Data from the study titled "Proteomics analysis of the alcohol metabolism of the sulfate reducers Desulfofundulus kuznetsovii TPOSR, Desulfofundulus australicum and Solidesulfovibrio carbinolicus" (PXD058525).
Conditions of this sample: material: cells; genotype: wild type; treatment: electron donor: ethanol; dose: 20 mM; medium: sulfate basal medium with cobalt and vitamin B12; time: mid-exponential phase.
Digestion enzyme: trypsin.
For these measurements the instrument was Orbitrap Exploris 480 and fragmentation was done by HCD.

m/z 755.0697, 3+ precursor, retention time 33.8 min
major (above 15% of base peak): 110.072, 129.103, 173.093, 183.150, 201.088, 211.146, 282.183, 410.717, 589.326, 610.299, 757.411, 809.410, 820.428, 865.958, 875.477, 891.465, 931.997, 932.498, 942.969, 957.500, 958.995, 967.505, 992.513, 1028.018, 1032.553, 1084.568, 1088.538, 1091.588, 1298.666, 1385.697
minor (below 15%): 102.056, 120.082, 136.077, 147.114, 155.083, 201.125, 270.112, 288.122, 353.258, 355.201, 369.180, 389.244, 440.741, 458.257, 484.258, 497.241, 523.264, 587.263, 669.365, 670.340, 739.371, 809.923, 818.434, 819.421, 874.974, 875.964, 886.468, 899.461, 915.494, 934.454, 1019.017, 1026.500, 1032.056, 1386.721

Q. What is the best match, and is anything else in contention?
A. EASLNLEWTKVTAPISGMTSK
Estimated confidence: 90%

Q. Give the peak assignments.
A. y8 (820.428) | y10 (992.513) | internal API (282.183) | y1-H2O (129.103) | y6 (610.299) | y8^2+ (410.717) | a2 (173.093) | y17^2+ M+1 (932.498) | y9 (891.465) | y17^2+ (931.997) | y19^2+ M+1 (1032.553) | y11 (1091.588) | y16^2+ M+1 (875.477) | y16-H2O^2+ (865.958) | b2 (201.088) | y19^2+ (1032.056) | b5-H2O (497.241) | y16^2+ (874.974) | a1 (102.056) | y15^2+ (818.434) | b3-H2O (270.112) | internal PISG (355.201) | b9-H2O (1026.500) | b3 (288.122) | y1 (147.114) | b7-H2O (739.371) | y15-NH3^2+ (809.923) | y5 (523.264)

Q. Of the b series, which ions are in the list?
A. b2 and b3.